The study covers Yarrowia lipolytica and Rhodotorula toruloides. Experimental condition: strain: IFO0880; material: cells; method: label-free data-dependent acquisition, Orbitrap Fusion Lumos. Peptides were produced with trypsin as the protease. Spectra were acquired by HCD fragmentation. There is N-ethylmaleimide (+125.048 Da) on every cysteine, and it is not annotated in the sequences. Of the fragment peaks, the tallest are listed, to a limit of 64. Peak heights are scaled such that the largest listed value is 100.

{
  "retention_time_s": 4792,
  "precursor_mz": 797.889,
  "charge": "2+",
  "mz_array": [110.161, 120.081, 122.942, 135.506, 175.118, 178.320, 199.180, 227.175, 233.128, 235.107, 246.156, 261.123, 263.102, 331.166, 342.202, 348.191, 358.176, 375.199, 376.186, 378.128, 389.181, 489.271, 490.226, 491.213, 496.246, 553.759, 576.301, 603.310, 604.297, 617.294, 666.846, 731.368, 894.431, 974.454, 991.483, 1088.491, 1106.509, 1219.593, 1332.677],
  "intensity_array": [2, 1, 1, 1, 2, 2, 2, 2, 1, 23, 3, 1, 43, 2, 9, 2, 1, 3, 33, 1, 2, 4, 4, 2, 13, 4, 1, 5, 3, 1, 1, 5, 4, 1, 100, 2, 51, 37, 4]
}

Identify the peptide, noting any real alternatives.
DFILDPYQIDEAR (0.99)

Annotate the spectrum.
m/z 120.081: imm. F
m/z 175.118: y1
m/z 199.180: internal-IL-28
m/z 227.175: internal-IL
m/z 233.128: internal-PY-28
m/z 235.107: a2
m/z 246.156: y2
m/z 261.123: internal-PY
m/z 263.102: b2
m/z 342.202: internal-ILD
m/z 348.191: a3
m/z 358.176: b3-18
m/z 375.199: y3
m/z 376.186: b3
m/z 389.181: internal-PYQ
m/z 489.271: b4
m/z 490.226: y4
m/z 496.246: y8^2+
m/z 553.759: y9^2+
m/z 576.301: a5
m/z 603.310: y5
m/z 604.297: b5
m/z 617.294: internal-PYQID
m/z 666.846: y11^2+
m/z 731.368: y6
m/z 894.431: y7
m/z 974.454: b8-18
m/z 991.483: y8
m/z 1088.491: y9-18
m/z 1106.509: y9
m/z 1219.593: y10
m/z 1332.677: y11

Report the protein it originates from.
Multifunctional tryptophan biosynthesis protein (RHTO0S_04e02388g, A0A061ANN7, Rhodotorula toruloides), residues 401 to 413 (shared; other genes: 3).

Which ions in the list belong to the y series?
y1, y2, y3, y4, y5, y6, y7, y8, y9, y10 and y11.

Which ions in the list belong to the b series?
b2, b3, b4 and b5.